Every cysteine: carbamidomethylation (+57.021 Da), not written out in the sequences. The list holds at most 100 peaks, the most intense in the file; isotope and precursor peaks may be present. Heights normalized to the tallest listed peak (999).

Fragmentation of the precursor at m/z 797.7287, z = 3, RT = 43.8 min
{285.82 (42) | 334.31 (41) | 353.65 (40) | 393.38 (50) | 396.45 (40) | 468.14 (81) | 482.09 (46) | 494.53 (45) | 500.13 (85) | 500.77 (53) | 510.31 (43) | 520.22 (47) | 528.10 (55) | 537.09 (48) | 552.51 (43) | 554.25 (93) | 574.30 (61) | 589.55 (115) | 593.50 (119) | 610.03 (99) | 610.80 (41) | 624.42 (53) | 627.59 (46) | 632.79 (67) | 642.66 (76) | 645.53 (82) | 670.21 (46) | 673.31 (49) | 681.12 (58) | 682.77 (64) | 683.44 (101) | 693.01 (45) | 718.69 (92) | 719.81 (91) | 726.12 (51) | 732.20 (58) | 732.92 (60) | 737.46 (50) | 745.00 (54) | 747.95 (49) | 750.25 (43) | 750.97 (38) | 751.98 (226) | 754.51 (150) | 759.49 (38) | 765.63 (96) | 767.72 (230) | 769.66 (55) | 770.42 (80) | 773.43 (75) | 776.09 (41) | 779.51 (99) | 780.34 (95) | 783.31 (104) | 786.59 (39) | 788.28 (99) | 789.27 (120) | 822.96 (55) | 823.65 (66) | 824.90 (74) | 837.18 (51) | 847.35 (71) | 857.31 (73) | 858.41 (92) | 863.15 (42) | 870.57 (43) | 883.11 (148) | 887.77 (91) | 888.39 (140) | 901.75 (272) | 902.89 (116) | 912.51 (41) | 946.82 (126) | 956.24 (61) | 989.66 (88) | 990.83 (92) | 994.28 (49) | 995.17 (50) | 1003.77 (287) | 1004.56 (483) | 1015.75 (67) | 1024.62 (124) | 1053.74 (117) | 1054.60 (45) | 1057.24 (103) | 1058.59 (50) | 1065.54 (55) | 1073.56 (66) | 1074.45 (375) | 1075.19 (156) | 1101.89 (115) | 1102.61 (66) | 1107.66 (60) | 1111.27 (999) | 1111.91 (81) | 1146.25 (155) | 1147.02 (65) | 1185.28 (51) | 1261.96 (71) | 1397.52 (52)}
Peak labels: 589.55 is y5; 847.35 is y7 +EE; 1107.66 is y9 +LM[Oxidation]; 554.25 is y9^2+; 767.72 is y13^2+; 946.82 is y16^2+ +DEL; 1053.74 is y18^2+ +VD; 1111.27 is y19^2+ +D; 500.13 is b5; 857.31 is b8 +DEL; 593.50 is b11^2+ +AEK; 901.75 is b16^2+; 1074.45 is b19^2+ +PFT
Candidates:
* VADVDDELAEKVLM[Oxidation]EEPFTPK [very strong, 99%]
PTMs: oxidation on M14 | Chemical formula: C105H167N23O38S | Precursor error: +3.3 ppm | Explained intensity: 29% | Bond coverage: 9 of 20 | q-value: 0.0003 | Protein: Elongation factor G (fusA, B2UMU2) | Species: Akkermansia muciniphila | Order not shown by the fragments: V1-A2, V4-D5, D6-L8, A9-K11, L13-M14, P17-T19, P20-K21

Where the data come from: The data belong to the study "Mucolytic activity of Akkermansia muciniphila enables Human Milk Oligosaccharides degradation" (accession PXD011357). The biological source of the sample is Akkermansia muciniphila ATCC BAA-835. Recorded for this sample: strain: Muc T (ATCC BAA-835); material: cells; genotype: wild type; medium: basal medium with 0.5% purified mucin; time: 15 h. The enzyme used for digestion was trypsin. Fragmentation was carried out by CID, with LTQ Orbitrap as the instrument. Low-resolution MS/MS; allow 0.5 m/z on fragment masses.